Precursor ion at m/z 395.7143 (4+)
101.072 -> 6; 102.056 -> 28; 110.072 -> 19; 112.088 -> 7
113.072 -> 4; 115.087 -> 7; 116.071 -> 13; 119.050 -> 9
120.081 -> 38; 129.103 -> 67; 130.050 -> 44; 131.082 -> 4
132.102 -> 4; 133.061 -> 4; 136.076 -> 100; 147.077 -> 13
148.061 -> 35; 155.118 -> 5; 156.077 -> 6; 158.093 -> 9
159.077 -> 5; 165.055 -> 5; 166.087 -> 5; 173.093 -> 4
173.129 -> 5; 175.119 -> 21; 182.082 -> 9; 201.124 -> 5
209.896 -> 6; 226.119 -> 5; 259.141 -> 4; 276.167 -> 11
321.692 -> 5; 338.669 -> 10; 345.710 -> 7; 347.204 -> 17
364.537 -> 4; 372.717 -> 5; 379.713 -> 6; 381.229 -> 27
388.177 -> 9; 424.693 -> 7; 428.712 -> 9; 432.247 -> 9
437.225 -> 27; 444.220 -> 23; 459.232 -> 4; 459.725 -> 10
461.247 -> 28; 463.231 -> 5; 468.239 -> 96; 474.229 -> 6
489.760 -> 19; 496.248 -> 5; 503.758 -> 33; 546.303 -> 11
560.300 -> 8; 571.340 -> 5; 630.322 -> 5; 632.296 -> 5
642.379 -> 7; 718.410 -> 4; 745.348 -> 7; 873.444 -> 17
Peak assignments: imm. R-NH3 112.088, imm. Y 136.076, y1-NH3 158.093, y1 175.119, y2-NH3 259.141, y2 276.167, y3 347.204, y4-NH3 444.220, b7-H2O^2 459.232, b7-NH3^2 459.725, y4 461.247, b7^2 468.239, b8^2 503.758, b9^2 560.300
Sequences that fit:
1. KRDRYTDALNATR: confident, 99%
Molecular formula: C65H110N24O22
Matched intensity: 39%
Observed mass: 1578.828 Da
Termini: one end was not made by the enzyme
Residues the ladder does not order: K1-D7

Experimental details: The sample was sourced from Macrostomum lignano. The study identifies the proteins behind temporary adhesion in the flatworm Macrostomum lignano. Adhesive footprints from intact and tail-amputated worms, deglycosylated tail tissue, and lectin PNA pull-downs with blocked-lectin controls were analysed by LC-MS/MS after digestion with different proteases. Sample conditions: strain: DV1; material: tail tissue; extract: deglycosylated. Digest: Lys-N. Spectra from Q Exactive, fragmentation method HCD.